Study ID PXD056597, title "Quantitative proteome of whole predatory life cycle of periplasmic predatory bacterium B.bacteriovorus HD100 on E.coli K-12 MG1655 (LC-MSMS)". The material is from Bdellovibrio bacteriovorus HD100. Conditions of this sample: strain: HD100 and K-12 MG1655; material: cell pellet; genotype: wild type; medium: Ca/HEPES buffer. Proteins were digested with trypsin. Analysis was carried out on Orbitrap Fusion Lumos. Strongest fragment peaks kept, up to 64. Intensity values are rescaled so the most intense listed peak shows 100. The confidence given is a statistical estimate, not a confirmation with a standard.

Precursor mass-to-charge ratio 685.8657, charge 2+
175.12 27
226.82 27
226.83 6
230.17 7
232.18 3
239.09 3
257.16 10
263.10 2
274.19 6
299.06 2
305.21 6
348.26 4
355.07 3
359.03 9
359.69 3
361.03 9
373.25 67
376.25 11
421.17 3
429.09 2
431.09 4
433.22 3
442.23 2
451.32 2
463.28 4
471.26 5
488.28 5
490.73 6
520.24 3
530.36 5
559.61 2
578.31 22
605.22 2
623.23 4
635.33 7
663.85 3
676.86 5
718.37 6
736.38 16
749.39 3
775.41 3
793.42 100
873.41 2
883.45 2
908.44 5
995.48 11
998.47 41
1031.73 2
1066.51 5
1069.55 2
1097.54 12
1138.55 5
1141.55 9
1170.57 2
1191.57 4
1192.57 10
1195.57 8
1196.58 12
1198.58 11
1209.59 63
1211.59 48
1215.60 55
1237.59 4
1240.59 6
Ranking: {"[TMTpro]-ASDGTFDVVR": "99%"}
Modified residues: a TMTpro tag on the N-terminus
Chemical formula: C53[13C]7H96N14[15N]2O20
Calculated mass: 1369.7162 Da
Error: +0.4 ppm
Matched intensity: 52%
Bonds covered: 9 of 9
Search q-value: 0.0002
Neutral mass: 1369.717 Da
Stretches of unproven order: none
Assignments: 175.12 is y1 | 274.19 is y2 | 373.25 is y3 | 488.28 is y4 | 793.42 is y7 | 908.44 is y8 | 995.48 is y9 | 376.25 is b1 | 463.28 is b2 | 578.31 is b3 | 635.33 is b4 | 736.38 is b5 | 883.45 is b6 | 998.47 is b7 | 1097.54 is b8 | 257.16 is y2-NH3 | 471.26 is y4-NH3 | 775.41 is y7-H2O | 718.37 is b5-H2O | 348.26 is a1 | 1069.55 is a8 | 676.86 is prec-H2O^2 | 263.10 is int FD | 421.17 is int DGTF | 305.21 is whole tag